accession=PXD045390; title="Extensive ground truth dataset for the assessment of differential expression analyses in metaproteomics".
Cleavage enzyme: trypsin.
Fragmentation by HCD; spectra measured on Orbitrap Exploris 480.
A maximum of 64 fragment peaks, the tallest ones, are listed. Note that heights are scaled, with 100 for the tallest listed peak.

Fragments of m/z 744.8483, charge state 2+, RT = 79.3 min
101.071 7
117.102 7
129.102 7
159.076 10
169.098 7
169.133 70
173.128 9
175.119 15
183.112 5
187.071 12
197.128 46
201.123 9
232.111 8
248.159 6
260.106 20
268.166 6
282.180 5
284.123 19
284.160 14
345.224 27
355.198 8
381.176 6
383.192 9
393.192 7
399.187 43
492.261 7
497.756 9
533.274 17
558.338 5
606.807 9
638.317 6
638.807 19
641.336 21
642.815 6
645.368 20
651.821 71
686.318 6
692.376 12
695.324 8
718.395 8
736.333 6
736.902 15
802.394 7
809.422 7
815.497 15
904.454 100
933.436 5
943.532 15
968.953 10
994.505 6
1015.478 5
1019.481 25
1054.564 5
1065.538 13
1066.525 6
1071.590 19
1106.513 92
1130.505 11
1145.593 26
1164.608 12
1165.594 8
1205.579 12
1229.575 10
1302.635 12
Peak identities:
  175.12 y1
  393.19 y3
  492.26 y4
  692.38 y6
  904.45 y8
  1019.48 y9
  1106.51 y10
  1205.58 y11
  1302.64 y12
  651.82 y12^2
  187.07 b2
  284.12 b3
  383.19 b4
  642.82 y12-H2O^2
  159.08 a2
  355.20 a4
  736.33 p-NH3^2
  284.16 internal PVS
  399.19 internal PVSD
Suggested sequence: GEPVSDPDSIVSMR
Assignment confidence: 90%
Modified residues: none; Chemical formula: C61H101N17O24S; Calculated monoisotopic mass: 1487.6926 Da; Intensity explained: 46%; Cleavages seen: 9 of 13; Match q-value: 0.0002
Likely interfering peptide: VC[Carbamidomethyl]VDTVESGFM[Oxidation]TK (2+, m/z 744.84): y2 248.16, b2 260.11, y6 686.32, y9 1015.48, y10 1130.51, y11 1229.58